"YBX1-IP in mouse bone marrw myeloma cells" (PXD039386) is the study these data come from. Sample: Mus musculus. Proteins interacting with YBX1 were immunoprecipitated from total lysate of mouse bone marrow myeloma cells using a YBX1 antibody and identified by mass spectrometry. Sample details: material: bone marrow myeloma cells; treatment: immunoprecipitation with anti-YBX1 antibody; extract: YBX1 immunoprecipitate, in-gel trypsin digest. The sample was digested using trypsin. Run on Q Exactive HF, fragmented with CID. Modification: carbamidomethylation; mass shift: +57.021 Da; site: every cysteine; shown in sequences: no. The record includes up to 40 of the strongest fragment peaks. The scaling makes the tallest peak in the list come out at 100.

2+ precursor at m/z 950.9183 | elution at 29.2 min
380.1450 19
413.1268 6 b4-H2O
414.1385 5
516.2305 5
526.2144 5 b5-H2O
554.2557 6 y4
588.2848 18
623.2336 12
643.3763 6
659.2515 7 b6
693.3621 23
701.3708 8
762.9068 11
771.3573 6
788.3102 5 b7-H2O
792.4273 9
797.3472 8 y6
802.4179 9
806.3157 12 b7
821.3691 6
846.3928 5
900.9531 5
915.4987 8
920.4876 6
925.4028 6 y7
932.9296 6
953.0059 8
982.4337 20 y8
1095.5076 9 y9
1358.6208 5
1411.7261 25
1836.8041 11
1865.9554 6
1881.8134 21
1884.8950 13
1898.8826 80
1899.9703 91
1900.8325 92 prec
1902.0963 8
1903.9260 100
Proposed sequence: EEGDLDFLGQQDTDYR (confidence 90%)
PTMs: none; Calculated mass: 1899.8123 Da; Intensity explained: 25%; Bonds covered: 6 of 15; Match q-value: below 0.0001; Protein: RNA binding motif protein 6 (Rbm6, S4R1W5); Residues: 387-402; Protein's organism: Mus musculus; Measured neutral mass: 1899.822 Da; Residues whose order the peaks leave open: E1-D6, Q11-D12, T13-R16